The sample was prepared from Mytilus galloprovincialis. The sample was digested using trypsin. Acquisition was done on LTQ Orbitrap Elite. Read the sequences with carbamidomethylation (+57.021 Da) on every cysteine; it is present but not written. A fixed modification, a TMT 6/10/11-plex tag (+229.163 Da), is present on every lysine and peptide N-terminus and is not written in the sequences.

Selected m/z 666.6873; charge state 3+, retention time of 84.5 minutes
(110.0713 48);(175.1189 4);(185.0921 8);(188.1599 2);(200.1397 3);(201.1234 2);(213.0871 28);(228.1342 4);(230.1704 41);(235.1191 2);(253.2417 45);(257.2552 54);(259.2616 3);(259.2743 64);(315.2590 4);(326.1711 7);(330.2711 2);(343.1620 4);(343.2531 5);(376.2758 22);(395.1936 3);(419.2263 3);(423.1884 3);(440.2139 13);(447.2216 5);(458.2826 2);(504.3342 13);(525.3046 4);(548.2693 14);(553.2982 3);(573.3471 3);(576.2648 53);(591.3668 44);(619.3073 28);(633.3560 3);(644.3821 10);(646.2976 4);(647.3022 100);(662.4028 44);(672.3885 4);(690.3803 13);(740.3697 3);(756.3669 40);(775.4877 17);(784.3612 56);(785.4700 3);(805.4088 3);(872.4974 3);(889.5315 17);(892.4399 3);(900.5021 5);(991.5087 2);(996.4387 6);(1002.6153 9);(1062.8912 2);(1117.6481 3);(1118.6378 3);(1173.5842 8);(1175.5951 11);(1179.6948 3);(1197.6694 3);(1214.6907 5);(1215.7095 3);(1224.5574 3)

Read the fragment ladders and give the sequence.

From precursor m/z 666.6873 and charge 3+, the neutral mass comes to 1997.040 Da.

Stepping through the y ions from the C-terminus, beginning from water plus a proton (19.018):
y1 376.2758: +357.2580 = K(+229.16)
y2 504.3342: +128.0584 = Q
y3 591.3668: +87.0326 = S
y4 662.4028: +71.0360 = A
y5 775.4877: +113.0849 = L/I
y6 889.5315: +114.0438 = N
y7 1002.6153: +113.0838 = L/I
y8 1117.6481: +115.0328 = D
y9 1214.6907: +97.0426 = P
Spacing between the final y ion and MH+: 783.36 = a gap of unknown composition

Starting from a proton (1.007), the b series reads from the N-terminus:
b2 447.2216: +446.2143 = possibly C(+57.02) + G, after taking off the terminal +229.16
b3 576.2648: +129.0432 = E
b4 647.3022: +71.0374 = A
b5 784.3612: +137.0590 = H
b7 996.4387: +212.0775 = possibly D + P

Partial sequence: {446.2143}EAHPDLNLASQK. Leu and Ile weigh the same, so both are written L.

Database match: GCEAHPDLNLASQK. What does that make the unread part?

[TMT6plex]-GC[Carbamidomethyl] weighs 446.215, for the gap of 446.2143.
The whole peptide comes to 1997.041 Da, against 1997.040 measured.

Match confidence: 0.99
Ion assignments: imm H at 110.0713, PD-CO internal at 185.0921, LN-CO internal at 200.1397, PD internal at 213.0871, LN internal at 228.1342, whole tag at 230.1704, HP internal at 235.1191, PDL internal at 326.1711, DLN internal at 343.1620, y1 at 376.2758, a2 at 419.2263, PDLN internal at 440.2139, b2 at 447.2216, y2 at 504.3342, a3 at 548.2693, PDLNL internal at 553.2982, b3 at 576.2648, y3 at 591.3668, a4 at 619.3073, b4 at 647.3022, y4 at 662.4028, a5 at 756.3669, y5 at 775.4877, b5 at 784.3612, y6-NH3 at 872.4974, y6 at 889.5315, b7 at 996.4387, y7 at 1002.6153, y8 at 1117.6481, y9-NH3 at 1197.6694, y9 at 1214.6907